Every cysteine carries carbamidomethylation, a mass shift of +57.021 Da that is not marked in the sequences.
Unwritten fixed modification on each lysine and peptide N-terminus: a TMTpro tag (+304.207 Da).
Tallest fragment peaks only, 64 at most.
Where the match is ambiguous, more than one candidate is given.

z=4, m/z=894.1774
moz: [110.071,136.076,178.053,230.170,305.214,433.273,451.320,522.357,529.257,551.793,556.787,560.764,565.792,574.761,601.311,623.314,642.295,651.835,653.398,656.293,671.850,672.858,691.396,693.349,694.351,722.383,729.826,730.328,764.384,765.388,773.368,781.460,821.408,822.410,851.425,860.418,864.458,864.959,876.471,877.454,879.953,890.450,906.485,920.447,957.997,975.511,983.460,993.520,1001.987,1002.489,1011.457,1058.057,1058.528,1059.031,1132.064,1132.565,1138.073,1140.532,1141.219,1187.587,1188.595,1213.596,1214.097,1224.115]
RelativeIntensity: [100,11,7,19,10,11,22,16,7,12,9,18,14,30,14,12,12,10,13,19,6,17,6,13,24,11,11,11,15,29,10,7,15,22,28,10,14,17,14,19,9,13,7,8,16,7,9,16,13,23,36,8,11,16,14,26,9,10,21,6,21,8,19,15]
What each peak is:
y1 451.32
y2 522.36
y3 653.40
y4 781.46
y12^2 864.46
y14^2 1001.99
y15^2 1058.53
y16^2 1132.06
y17^2 1213.60
b1 433.27
b4 722.38
b5 851.43
b6 1011.46
b7^2 574.76
b8^2 656.29
b9^2 729.83
a6 983.46
H immonium 110.07
Y immonium 136.08
cleaved tag 305.21
b9^2 isotope 730.33
y12^2 isotope 864.96
y14^2 isotope 1002.49
y15^2 isotope 1059.03
y16^2 isotope 1132.57
y17^2 isotope 1214.10
Leading candidate: QMGTECHYFICDVGNREEVYQMAK - near certain
Elemental formula: C141[13C]14H239N37[15N]4O47S4 | Error: -0.0 ppm | Matched intensity: 50% | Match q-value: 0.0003 | Species: Mus musculus | Observed mass: 3572.680 Da | Order not fixed by the main ion series: M2-T4, C11-D12, V13-Y20

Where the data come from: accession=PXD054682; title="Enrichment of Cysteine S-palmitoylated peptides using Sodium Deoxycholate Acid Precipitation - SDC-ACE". Species listed for the study: Acyrthosiphon pisum and Mus musculus. Carbonate membrane enrichment, NEM blocking of free cysteines, Lys-C/trypsin digestion, TMTpro labelling, SDC acid precipitation, DTT de-palmitoylation and iodoacetamide alkylation, high-pH RP fractionation into 20 fractions; nanoLC C18, Orbitrap Exploris 480, HCD. Sample details: material: tissue membrane protein fraction (pooled TMT mix of six tissues); tmt channels: kidney, heart, brain, liver, brown adipose tissue, white adipose tissue (2 replicates each), tissue mixture; extract: SDC-ACE enriched de-palmitoylated peptides; method: TMTpro labelling, high pH RP fractionation, Orbitrap Exploris 480, HCD; fraction: high pH fraction 05. The protease here was trypsin. Fragmentation method: HCD.